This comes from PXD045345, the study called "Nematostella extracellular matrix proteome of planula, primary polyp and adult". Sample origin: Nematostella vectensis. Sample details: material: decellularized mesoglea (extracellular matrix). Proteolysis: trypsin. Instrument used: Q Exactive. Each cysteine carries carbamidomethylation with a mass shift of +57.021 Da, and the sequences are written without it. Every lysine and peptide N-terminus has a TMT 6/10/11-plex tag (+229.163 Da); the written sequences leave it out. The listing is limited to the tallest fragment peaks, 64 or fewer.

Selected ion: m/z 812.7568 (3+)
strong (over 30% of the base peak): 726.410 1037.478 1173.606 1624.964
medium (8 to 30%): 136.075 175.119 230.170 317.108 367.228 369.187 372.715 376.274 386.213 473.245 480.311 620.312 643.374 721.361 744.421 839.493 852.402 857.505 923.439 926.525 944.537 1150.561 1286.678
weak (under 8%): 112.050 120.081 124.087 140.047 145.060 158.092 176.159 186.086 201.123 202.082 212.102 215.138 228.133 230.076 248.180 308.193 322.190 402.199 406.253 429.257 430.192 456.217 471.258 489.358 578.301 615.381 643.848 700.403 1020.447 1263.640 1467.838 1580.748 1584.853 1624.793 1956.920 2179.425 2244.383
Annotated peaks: 175.12: y1, 386.21: y3, 473.25: y4, 620.31: y5, 721.36: y6, 852.40: y7, 923.44: y8, 1037.48: y9, 1150.56: y10, 1263.64: y11, 367.23: b1, 480.31: b2, 643.37: b3, 322.19: b3^2, 744.42: b4, 372.72: b4^2, 857.51: b5, 429.26: b5^2, 944.54: b6, 1173.61: b9, 1286.68: b10, 643.85: b10^2, 1584.85: b13, 158.09: y1-17, 369.19: y3-17, 456.22: y4-17, 1020.45: y9-17, 726.41: b4-18, 839.49: b5-18, 926.53: b6-18, 578.30: b9-18^2, 615.38: a3, 145.06: int. SG, 186.09: int. NA, 201.12: int. LS, 202.08: int. SGG, 212.10: int. PN, 215.14: int. TL, 228.13: int. IN, 230.08: int. GGD, 317.11: int. SGGD, 120.08: immonium F, 136.08: immonium Y, 230.17: tag ion
Top hit: HLYTLSGGDIINAMTFSPNR
Chance of being right: 99%
Mods: only the fixed ones
Chemical formula: C105[13C]4H171N28[15N]O32S
Theoretical neutral mass: 2435.2470 Da
Share of listed intensity explained: 84%
Order taken from the database: G7-D9, P18-N19